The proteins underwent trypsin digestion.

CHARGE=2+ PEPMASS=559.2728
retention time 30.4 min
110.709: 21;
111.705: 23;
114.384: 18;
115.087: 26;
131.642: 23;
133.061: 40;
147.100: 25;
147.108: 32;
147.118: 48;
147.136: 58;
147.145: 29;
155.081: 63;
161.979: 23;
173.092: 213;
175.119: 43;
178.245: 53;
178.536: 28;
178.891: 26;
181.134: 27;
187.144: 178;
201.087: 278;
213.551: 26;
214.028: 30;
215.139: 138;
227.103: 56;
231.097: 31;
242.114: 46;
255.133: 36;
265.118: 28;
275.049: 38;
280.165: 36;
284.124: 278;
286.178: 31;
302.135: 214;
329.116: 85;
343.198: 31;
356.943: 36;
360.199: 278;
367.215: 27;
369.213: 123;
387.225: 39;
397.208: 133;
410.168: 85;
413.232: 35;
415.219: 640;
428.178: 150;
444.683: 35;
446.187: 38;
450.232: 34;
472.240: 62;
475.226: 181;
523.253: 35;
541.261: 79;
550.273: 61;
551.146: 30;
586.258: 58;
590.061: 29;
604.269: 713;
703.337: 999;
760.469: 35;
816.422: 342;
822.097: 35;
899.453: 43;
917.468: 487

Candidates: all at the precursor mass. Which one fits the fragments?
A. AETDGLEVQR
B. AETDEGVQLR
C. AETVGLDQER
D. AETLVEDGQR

Option D.

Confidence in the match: 90%
Peak annotations:
173.092 a2
175.119 y1
187.144 int TL-CO
201.087 b2
215.139 int TL
231.097 int ET
284.124 b3-H2O
302.135 b3
360.199 y3
387.225 a4
397.208 b4-H2O
415.219 b4
450.232 y8-H2O^2+
475.226 y4
550.273 precursor-H2O^2+
586.258 y5-H2O
604.269 y5
703.337 y6
816.422 y7
899.453 y8-H2O
917.468 y8